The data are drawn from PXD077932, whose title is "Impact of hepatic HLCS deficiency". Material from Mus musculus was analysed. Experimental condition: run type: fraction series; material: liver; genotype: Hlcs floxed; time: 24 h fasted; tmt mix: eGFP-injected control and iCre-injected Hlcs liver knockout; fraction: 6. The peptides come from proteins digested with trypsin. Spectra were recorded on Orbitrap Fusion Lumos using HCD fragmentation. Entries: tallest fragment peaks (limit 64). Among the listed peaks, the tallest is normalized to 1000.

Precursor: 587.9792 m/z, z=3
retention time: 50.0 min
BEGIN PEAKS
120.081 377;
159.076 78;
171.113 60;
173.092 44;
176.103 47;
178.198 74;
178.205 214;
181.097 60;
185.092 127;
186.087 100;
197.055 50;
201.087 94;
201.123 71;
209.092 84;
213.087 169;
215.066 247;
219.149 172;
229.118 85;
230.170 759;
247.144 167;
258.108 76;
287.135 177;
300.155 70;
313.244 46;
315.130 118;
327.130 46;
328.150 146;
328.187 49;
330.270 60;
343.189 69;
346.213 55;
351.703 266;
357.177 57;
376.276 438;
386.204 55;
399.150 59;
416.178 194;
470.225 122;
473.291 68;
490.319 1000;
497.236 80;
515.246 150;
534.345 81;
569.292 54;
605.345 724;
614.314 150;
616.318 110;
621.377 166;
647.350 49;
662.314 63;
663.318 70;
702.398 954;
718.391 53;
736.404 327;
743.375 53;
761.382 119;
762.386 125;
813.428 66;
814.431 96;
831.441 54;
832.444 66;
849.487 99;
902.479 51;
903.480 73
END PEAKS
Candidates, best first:
1) TGQEVVFVAEPDNK(+229.16) | firm
PTMs: a TMT 6/10/11-plex tag on K14 | Calculated monoisotopic mass: 1760.9148 Da | Share of listed intensity explained: 74% | Backbone bonds with an ion: 12 of 13 | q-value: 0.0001 | Protein: Dolichyl-diphosphooligosaccharide--protein glycosyltransferase subunit 2 (Rpn2, Q9DBG6) | Position in protein: 443-456 | Species: Mus musculus | Neutral mass: 1760.916 Da
Marked peaks: 376.276 y_1; 490.319 y_2; 605.345 y_3; 702.398 y_4; 351.703 y_4++; 831.441 y_5; 902.479 y_6; 159.076 b_2; 287.135 b_3; 416.178 b_4; 515.246 b_5; 614.314 b_6; 761.382 b_7; 473.291 y_2-NH3; 343.189 y_4-NH3++; 813.428 y_5-H2O; 399.150 b_4-NH3; 497.236 b_5-H2O; 743.375 b_7-H2O; 171.113 int. VA; 173.092 int. AE-CO; 185.092 int. PD-CO; 186.087 int. GQ; 201.087 int. AE; 201.123 int. EV-CO; 213.087 int. PD; 219.149 int. VF-CO; 229.118 int. EV; 247.144 int. VF; 258.108 int. QE; 300.155 int. VAE; 315.130 int. GQE; 327.130 int. PDN; 328.187 int. EVV; 346.213 int. VVF; 357.177 int. QEV; 120.081 Imm-F; 230.170 tag ion